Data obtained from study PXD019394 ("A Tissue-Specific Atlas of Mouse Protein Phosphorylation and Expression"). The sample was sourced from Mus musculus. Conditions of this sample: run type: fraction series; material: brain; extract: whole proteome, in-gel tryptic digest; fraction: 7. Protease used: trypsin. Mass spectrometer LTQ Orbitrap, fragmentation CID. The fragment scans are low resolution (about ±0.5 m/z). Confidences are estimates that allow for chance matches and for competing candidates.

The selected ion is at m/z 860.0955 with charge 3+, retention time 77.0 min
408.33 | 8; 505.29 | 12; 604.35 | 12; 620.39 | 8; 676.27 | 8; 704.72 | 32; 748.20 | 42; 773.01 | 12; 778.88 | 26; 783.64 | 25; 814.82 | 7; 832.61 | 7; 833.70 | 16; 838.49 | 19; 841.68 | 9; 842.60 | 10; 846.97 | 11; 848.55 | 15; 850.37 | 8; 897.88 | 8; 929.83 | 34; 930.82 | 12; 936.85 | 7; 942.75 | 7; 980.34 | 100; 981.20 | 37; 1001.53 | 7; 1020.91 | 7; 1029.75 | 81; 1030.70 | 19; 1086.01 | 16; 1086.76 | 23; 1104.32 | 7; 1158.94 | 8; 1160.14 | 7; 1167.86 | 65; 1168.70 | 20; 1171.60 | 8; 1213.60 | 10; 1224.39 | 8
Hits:
- MIYLVTEYASGGEIFDHLVAHGR [99%]
Modified residues: none
Chemical formula: C117H176N30O34S
Cleavages seen: 11 of 22
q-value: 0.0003
Protein: Serine/threonine-protein kinase SIK3 (Sik3, Q6P4S6)
Position in protein: 137-159
Species: Mus musculus
Precursor neutral mass: 2577.265 Da
Matched peaks:
676.27: y12++
704.72: y13++
748.20: y14++
783.64: y15++
929.83: y17++
980.34: y18++
1029.75: y19++
1086.01: y20++
1167.86: y21++
778.88: y21+++
1224.39: y22++
408.33: b3+
620.39: b5+
850.37: b7+
1171.60: b10+
832.61: b7-H2O+